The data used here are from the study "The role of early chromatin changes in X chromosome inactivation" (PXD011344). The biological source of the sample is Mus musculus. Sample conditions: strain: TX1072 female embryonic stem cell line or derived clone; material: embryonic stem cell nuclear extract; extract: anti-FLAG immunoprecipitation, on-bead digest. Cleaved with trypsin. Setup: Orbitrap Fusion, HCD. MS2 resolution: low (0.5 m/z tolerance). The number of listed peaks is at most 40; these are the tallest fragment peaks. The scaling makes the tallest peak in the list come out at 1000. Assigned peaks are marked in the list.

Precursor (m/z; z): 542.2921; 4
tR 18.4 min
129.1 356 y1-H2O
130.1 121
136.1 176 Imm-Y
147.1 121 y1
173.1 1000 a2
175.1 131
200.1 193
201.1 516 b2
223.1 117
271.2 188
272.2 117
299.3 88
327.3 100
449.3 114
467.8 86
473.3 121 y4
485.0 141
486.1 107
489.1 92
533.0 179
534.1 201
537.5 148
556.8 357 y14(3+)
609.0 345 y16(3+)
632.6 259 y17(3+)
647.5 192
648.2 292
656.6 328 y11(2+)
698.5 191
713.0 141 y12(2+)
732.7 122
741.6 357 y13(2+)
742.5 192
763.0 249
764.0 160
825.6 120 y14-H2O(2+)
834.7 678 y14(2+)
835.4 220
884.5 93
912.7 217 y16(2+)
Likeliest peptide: SLAAGVWGLHAQTHTYPTKK - fairly confident
Modifications: none
Molecular formula: C99H152N28O27
Precursor mass error: +0.5 ppm
Share of listed intensity explained: 57%
Order taken from the database: S1-L2, G5-V6, H10-Y16, P17-K19